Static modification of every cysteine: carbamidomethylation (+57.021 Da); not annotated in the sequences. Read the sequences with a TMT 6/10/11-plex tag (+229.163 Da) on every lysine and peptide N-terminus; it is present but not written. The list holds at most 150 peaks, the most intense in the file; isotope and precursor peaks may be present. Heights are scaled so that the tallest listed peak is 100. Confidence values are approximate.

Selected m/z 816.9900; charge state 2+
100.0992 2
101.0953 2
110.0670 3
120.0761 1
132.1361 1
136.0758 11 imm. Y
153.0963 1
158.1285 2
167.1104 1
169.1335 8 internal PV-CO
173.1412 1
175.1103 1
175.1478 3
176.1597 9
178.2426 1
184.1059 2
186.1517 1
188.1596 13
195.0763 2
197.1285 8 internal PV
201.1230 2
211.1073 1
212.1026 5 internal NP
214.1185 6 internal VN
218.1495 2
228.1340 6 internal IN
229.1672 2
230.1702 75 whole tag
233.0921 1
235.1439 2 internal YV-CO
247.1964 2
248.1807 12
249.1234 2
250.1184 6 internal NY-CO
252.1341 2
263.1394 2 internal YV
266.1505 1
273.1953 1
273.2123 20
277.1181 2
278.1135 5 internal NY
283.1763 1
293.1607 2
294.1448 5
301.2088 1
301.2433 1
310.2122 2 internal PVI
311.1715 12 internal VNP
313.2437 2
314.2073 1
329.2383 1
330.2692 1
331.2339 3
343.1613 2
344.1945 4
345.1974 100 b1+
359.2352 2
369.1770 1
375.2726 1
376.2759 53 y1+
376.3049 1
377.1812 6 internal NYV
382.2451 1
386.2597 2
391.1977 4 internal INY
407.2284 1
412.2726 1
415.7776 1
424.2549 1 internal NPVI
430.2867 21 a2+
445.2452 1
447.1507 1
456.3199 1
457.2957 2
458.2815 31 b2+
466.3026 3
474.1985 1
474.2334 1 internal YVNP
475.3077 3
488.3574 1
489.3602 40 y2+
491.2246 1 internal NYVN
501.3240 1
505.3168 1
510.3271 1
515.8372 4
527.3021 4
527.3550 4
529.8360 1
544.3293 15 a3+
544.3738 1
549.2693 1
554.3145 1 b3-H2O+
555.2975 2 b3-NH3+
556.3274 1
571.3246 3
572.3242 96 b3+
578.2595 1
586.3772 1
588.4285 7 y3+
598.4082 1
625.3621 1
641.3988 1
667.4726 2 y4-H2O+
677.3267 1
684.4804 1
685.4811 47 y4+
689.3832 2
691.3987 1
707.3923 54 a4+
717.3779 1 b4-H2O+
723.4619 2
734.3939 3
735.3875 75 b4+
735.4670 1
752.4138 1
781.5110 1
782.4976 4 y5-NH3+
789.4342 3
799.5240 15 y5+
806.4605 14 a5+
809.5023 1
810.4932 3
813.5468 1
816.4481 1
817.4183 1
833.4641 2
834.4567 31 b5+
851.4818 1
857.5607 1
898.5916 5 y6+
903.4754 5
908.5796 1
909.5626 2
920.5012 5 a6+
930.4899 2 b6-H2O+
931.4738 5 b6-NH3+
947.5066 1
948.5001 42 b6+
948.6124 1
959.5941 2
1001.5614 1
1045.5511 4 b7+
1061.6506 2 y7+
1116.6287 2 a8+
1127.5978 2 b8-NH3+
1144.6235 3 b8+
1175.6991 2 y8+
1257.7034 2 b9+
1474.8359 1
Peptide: DINYVNPVIK (0.99)
Modifications: only the fixed ones | Molecular formula: C70[13C]8H127N15[15N]2O20 | Calculated mass: 1631.9652 Da | Matched intensity: 80% | Cleavages seen: 9 of 9 | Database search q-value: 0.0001 | From protein: Complement C5 (C5, P01031) | Location: 1263-1272 | Protein's organism: Homo sapiens | Precursor neutral mass: 1631.965 Da | Order not fixed by the main ion series: none

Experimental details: Sample: Homo sapiens. Proteolysis: trypsin. Note that the instrument was Q Exactive.